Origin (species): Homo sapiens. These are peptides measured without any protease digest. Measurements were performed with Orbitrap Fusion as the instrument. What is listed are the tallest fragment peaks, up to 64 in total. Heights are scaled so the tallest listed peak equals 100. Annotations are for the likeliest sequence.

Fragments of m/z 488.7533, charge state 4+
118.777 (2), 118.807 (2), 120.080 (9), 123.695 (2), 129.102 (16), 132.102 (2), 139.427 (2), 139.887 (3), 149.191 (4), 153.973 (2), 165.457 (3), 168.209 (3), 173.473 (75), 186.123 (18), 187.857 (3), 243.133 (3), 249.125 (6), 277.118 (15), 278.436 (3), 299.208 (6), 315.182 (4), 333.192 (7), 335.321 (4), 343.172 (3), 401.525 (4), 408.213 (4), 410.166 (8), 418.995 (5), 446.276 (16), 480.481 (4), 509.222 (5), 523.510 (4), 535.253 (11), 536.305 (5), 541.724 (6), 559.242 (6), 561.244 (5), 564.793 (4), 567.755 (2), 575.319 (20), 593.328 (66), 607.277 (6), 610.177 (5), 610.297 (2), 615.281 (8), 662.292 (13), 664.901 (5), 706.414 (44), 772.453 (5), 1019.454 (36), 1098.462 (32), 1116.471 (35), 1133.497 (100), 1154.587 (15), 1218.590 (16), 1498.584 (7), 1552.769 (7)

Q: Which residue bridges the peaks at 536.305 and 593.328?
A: Gap: 57.023 | Match: glycine (G) | Residue mass: 57.021

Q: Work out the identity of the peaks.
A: 132.102 is y(1); 408.213 is y(3); 536.305 is y(4); 593.328 is y(5); 706.414 is y(6); 343.172 is b(3); 561.244 is b(5); 662.292 is b(6); 1019.454 is b(9); 1133.497 is b(10); 243.133 is y(2)-H2O; 575.319 is y(5)-H2O; 1116.471 is b(10)-NH3; 615.281 is b(11)-NH3(2+); 186.123 is int(GK); 249.125 is int(FE-CO); 277.118 is int(FE); 299.208 is int(LGK); 333.192 is int(GKF); 446.276 is int(LGKF); 120.080 is imm(F)

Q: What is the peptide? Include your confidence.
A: GERAM(ox)TKDNNLLGKFEL - 99%

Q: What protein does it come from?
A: Heat shock cognate 71 kDa protein (HSPA8, P11142), residues 445 to 461.

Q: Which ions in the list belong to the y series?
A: y1, y3, y4, y5 and y6.

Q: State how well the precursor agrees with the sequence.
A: By calculation the m/z is 488.7531, which means an error of +0.4 ppm.